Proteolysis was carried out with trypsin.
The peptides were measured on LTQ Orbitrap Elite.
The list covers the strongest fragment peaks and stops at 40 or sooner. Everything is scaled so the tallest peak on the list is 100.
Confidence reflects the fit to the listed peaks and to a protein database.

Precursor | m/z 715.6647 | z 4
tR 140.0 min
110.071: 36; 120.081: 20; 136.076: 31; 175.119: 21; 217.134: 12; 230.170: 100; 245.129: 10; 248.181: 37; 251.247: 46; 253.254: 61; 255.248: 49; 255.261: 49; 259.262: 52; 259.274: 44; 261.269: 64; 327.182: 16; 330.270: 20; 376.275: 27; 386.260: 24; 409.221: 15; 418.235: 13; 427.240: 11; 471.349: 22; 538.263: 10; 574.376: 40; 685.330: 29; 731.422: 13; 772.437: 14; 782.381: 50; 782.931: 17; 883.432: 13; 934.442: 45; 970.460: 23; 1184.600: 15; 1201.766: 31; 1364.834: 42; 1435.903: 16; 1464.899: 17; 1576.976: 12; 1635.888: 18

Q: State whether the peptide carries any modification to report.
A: Yes, as follows: a TMT 6/10/11-plex tag on K2 and a TMT 6/10/11-plex tag on K7.

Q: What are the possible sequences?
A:
- LK(tmt)TGSQK(tmt)YVLVTLSTPFESFR - 99%

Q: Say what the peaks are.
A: 120.08 F immonium | 136.08 Y immonium | 175.12 y1 | 230.17 whole tag | 409.22 y3 | 471.35 b2 | 538.26 y4 | 685.33 y5 | 782.38 y6 | 883.43 y7 | 970.46 y8 | 1184.60 y10 | 1201.77 b7 | 1364.83 b8 | 1576.98 b10

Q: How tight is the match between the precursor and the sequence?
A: Theoretical m/z 715.6651; mass error -0.5 ppm.

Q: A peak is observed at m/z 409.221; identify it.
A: The ion y3 gives the peak at m/z 409.221; it corresponds to the last 3 residues (SFR), charge 1+.

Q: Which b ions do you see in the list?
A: b2, b7, b8 and b10.